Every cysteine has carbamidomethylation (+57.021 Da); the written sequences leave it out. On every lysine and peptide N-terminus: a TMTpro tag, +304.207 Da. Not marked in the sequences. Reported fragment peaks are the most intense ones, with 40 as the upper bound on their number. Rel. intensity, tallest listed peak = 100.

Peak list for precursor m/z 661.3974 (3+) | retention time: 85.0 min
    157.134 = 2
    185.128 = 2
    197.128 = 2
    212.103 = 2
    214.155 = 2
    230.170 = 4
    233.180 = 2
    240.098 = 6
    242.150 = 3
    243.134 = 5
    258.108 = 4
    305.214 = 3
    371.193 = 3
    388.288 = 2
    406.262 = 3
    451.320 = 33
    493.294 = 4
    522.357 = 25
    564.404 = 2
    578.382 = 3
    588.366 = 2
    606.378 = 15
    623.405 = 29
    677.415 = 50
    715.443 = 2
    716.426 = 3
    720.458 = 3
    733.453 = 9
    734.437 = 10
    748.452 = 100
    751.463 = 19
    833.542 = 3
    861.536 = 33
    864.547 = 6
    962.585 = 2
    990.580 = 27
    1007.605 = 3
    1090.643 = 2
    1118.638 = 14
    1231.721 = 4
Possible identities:
- TSLAALEQIQTAK: 99%
PTMs: only the fixed ones | Monoisotopic mass: 1981.1705 Da | Precursor mass error: -0.1 ppm | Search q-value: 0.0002 | Protein: GRIP1-associated protein 1 (Gripap1, Q9JHZ4) | Protein positions: 336-348 | Order not shown by the fragments: none
Peak identities:
LA-CO internal 157.134
LA internal 185.128
QI-CO internal 214.155
EQ-H2O internal 240.098
QI internal 242.150
LE internal 243.134
EQ internal 258.108
intact tag 305.214
LEQ internal 371.193
b1 406.262
y1 451.320
b2 493.294
y2 522.357
a3 578.382
b3-H2O 588.366
b3 606.378
y3 623.405
b4 677.415
a5 720.458
y4-H2O 733.453
y4-NH3 734.437
b5 748.452
y4 751.463
a6 833.542
b6 861.536
y5 864.547
a7 962.585
b7 990.580
a8 1090.643
b8 1118.638
b9 1231.721

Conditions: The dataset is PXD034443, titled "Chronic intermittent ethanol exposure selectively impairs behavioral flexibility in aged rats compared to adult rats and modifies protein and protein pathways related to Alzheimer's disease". This one is from Rattus norvegicus. Sample conditions: material: hippocampus; time: young adult (8 weeks old at start); tmt mix: ethanol gavage and water gavage rats; fraction: 9. Proteolysis was carried out with trypsin. The mass spectrometer was Q Exactive HF.